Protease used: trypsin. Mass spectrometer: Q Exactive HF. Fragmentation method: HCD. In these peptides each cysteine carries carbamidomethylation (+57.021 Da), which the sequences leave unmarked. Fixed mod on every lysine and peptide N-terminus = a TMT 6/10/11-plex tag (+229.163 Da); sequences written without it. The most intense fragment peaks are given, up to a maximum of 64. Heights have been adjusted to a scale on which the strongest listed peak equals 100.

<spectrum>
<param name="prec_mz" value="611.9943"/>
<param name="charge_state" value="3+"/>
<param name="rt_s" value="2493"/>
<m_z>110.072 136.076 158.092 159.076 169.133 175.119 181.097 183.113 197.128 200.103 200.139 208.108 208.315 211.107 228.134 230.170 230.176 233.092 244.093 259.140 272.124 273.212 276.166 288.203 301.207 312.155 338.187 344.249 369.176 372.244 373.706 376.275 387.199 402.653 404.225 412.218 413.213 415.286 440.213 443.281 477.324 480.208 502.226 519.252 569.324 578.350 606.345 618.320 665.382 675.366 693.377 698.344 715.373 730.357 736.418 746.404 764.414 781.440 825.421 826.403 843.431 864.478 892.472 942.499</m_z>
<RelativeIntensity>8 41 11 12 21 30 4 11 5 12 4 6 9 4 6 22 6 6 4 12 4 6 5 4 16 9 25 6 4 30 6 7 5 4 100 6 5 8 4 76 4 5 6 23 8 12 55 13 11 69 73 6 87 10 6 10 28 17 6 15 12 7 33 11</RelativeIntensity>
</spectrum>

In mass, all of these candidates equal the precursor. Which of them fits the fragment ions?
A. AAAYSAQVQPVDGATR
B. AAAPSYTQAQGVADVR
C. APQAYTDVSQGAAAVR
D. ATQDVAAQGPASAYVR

A fits best.

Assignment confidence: 0.99
Matched peaks: {"y4": 404.225, "y7": 715.373, "b3": 443.281, "b5": 693.377, "b5-18": 675.366, "b4": 606.345, "immonium Y": 136.076, "b7": 892.472, "y1": 175.119, "b2": 372.244, "b6": 764.414, "y5": 519.252, "tag ion": 230.170, "int(PV-28)": 169.133, "b1": 301.207, "y8-17": 826.403, "y6": 618.320, "y8": 843.431, "int(AQ)": 200.103, "a4": 578.350, "y2-17": 259.140, "int(SA)": 159.076, "a5": 665.382, "y9": 942.499, "y1-17": 158.092, "b6-18": 746.404, "int(PVD)": 312.155, "a3": 415.286, "a7": 864.478, "a6": 736.418, "y8-18": 825.421, "a1": 273.212, "int(QV)": 228.134, "y7-17": 698.344, "a2": 344.249, "y5-17": 502.226, "int(PV)": 197.128, "y8-18^2": 413.213, "y4-17": 387.199, "y2": 276.166, "int(QV-28)": 200.139, "int(DGA)": 244.093, "int(PVDG)": 369.176, "int(VDG)": 272.124, "int(QPVD)": 440.213}